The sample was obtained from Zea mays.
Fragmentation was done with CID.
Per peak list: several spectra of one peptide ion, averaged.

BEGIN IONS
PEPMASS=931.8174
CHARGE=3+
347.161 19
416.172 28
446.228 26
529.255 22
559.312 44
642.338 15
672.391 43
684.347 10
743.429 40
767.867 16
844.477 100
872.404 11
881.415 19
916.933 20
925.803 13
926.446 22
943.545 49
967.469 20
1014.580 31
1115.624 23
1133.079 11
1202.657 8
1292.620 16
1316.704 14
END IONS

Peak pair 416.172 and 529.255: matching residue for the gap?
The peaks are 113.083 apart, matching leucine or isoleucine (L/I) with residue mass 113.084.

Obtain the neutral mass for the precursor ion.
2792.430 Da, found by subtracting 1.00728 from the m/z and multiplying the difference by 3.

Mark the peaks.
844.477,y8
943.545,y9
559.312,y5
672.391,y6
743.429,y7
1014.580,y10
416.172,b4
446.228,y4
1115.624,y11
529.255,b5
967.469,b9
916.933,b19-H2O(2+)
347.161,y3
881.415,b18-H2O(2+)
1292.620,b12
767.867,b15(2+)
642.338,b6
1316.704,y14
925.803,precursor-H2O(3+)
1133.079,y23(2+)
1202.657,y12

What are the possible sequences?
{"TDQAILSHTPDLGQGGSTAVTAILVN[Deamidated]GR": "99%"}